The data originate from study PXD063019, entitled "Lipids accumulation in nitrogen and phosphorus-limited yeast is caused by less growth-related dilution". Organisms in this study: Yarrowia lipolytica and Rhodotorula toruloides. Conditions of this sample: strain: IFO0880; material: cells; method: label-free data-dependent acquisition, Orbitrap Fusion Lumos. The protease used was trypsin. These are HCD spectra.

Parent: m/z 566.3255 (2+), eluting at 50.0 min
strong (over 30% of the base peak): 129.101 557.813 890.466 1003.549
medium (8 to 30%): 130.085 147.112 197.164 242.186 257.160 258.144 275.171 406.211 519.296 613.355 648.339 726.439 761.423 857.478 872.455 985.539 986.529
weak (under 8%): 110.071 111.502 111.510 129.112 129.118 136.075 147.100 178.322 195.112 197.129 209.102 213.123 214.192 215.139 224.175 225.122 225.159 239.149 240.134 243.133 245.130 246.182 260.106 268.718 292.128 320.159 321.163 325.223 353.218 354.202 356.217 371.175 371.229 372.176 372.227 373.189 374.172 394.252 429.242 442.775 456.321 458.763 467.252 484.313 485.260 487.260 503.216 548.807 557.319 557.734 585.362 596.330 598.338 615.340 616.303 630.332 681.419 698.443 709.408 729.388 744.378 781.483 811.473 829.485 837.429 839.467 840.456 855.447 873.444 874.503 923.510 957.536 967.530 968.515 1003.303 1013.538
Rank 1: KLELELMQK (almost certain)
PTMs: none
Formula: C50H90N12O15S
Theoretical neutral mass: 1130.6369 Da
Intensity explained: 85%
Cleavages seen: 8 of 8
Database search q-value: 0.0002
Measured neutral mass: 1130.636 Da
Residues whose order the peaks leave open: none
Ions assigned:
m/z 129.101: y1-18
m/z 130.085: y1-17
m/z 147.112: y1
m/z 214.192: a2
m/z 215.139: LE-28 internal
m/z 224.175: b2-18
m/z 225.122: LE-18 internal
m/z 225.159: b2-17
m/z 242.186: b2
m/z 243.133: LE internal
m/z 245.130: LM internal
m/z 257.160: y2-18
m/z 258.144: y2-17
m/z 260.106: MQ internal
m/z 275.171: y2
m/z 353.218: b3-18
m/z 354.202: b3-17
m/z 356.217: LEL internal
m/z 371.229: b3
m/z 372.176: ELE internal
m/z 373.189: LMQ internal
m/z 374.172: ELM internal
m/z 406.211: y3
m/z 429.242: b7(2+)
m/z 456.321: a4
m/z 484.313: b4
m/z 485.260: LELE internal
m/z 487.260: LELM internal
m/z 519.296: y4
m/z 557.319: p-18(2+)
m/z 557.813: p-17(2+)
m/z 585.362: a5
m/z 596.330: b5-17
m/z 613.355: b5
m/z 630.332: y5-18
m/z 648.339: y5
m/z 698.443: a6
m/z 709.408: b6-17
m/z 726.439: b6
m/z 761.423: y6
m/z 829.485: a7
m/z 839.467: b7-18
m/z 840.456: b7-17
m/z 857.478: b7
m/z 872.455: y7-18
m/z 873.444: y7-17
m/z 890.466: y7
m/z 967.530: b8-18
m/z 968.515: b8-17
m/z 985.539: b8
m/z 986.529: y8-17
m/z 1003.549: y8